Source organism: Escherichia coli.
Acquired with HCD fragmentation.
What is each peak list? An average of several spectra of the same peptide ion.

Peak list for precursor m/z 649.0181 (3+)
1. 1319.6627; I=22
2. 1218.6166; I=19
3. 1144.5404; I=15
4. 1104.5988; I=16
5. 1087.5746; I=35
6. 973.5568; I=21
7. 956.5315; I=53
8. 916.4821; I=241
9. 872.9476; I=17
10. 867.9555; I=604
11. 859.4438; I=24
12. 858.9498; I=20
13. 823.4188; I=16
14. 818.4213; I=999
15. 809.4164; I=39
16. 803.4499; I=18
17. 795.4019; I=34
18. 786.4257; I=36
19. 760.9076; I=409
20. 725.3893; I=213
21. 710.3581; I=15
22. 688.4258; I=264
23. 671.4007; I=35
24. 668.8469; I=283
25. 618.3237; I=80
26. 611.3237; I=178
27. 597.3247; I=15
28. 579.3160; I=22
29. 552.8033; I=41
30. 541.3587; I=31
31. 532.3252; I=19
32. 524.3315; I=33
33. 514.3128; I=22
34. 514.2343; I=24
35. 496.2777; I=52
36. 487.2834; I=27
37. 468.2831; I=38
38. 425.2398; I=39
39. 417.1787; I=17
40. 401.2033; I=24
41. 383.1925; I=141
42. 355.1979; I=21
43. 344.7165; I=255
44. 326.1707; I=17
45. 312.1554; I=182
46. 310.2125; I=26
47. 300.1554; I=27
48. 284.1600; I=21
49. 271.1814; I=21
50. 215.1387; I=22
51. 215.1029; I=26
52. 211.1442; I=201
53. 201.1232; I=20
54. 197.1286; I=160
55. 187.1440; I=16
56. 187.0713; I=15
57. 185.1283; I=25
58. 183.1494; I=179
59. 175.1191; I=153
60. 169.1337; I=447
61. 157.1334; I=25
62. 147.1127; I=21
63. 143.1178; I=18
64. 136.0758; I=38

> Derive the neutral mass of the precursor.
1944.032 Da, which is the difference m/z − 1.00728 multiplied by 3.

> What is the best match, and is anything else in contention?
* LPVDALTMMGLDFPLRR (99%)

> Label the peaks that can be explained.
* 818.4213 = y_14^2
* 867.9555 = y_15^2
* 169.1337 = internal PV-CO
* 760.9076 = y_13^2
* 668.8469 = y_11^2
* 688.4258 = y_5
* 344.7165 = y_5^2
* 916.4821 = y_16^2
* 725.3893 = y_12^2
* 211.1442 = b_2
* 312.1554 = internal PVD
* 183.1494 = a_2
* 611.3237 = y_16^3
* 197.1286 = internal PV
* 175.1191 = y_1
* 383.1925 = internal PVDA
* 618.3237 = y_10^2
* 956.5315 = y_8-NH3
* 496.2777 = b_5
* 552.8033 = y_9^2
* 425.2398 = b_4
* 809.4164 = y_14-H2O^2
* 468.2831 = a_5
* 786.4257 = y_6-NH3
* 671.4007 = y_5-NH3
* 1087.5746 = y_9-NH3
* 524.3315 = y_4-NH3
* 541.3587 = y_4
* 300.1554 = internal DAL
* 487.2834 = y_8^2
* 310.2125 = b_3
* 215.1029 = internal VD
* 157.1334 = internal AL-CO
* 185.1283 = internal AL
* 401.2033 = internal DALT
* 859.4438 = y_15-NH3^2
* 514.3128 = internal FPLR
* 215.1387 = internal LT
* 1319.6627 = y_11-NH3
* 973.5568 = y_8
* 271.1814 = y_4^2
* 858.9498 = y_15-H2O^2
* 1218.6166 = y_10-NH3
* 803.4499 = y_6
* 417.1787 = internal MGLD
* 187.1440 = internal LT-CO
* 1104.5988 = y_9
* 187.0713 = internal DA
* 597.3247 = internal PVDALT